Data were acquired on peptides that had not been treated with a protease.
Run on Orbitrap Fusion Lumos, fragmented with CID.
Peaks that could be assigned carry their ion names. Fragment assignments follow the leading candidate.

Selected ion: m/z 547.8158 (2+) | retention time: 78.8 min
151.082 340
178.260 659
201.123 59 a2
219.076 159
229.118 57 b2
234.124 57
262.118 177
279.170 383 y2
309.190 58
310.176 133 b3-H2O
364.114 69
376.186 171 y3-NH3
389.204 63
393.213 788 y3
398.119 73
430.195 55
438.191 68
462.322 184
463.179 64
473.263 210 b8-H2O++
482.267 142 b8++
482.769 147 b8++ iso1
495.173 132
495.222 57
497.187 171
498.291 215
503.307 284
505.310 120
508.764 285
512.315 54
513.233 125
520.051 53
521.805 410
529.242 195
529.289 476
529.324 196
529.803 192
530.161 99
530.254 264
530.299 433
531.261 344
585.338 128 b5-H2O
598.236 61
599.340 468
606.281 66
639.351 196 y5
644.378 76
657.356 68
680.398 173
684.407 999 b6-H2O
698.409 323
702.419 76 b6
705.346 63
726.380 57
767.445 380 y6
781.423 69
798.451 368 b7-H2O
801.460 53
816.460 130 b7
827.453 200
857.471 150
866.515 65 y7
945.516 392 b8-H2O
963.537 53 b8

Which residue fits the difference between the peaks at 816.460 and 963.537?
The spacing of 147.077 matches phenylalanine (F), whose residue mass is 147.068.

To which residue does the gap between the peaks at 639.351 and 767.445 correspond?
Observed difference: 128.094. Matching residue: lysine (K). Residue mass: 128.095.

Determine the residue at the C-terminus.
Leucine or isoleucine, written L/I.

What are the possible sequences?
1. EVVKFVNFL	99%